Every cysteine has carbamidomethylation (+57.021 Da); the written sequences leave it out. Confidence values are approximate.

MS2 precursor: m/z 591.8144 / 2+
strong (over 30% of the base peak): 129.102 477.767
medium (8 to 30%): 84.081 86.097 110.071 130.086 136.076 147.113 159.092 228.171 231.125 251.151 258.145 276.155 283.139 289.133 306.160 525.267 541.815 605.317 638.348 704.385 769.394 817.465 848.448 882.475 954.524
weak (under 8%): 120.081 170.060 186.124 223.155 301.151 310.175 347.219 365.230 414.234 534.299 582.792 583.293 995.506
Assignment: N[Deamidated]GKLMLTNYK
Chance of being right: 99%
Modified residues: deamidation on N1
Theoretical neutral mass: 1181.6114 Da
Intensity explained: 46%
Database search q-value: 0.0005
Precursor neutral mass: 1181.614 Da
Order taken from the database: G2-K3, T7-N8
Ions assigned:
  129.102 y1-H2O
  147.113 y1
  84.081 K-NH3 immonium
  769.394 y6
  882.475 y7
  136.076 Y immonium
  86.097 L/I immonium
  130.086 y1-NH3
  525.267 y4
  638.348 y5
  283.139 b3-H2O
  414.234 b4
  583.293 precursor-NH3++
  310.175 y2
  534.299 y9++
  301.151 b3

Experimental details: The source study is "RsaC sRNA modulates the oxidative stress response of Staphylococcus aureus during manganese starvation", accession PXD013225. Source species: Staphylococcus aureus. The study examines how the atypical small RNA RsaC of Staphylococcus aureus controls the oxidative stress response, manganese import and nutritional immunity. Label-free proteomics compared cytoplasmic proteins of tested strains grown for 6 h in BHI or in manganese-depleted (chelex-treated) BHI with or without added MnCl2. Sample conditions: material: cytoplasmic proteins; method: label-free nanoLC-MS/MS. Proteolytic enzyme: trypsin.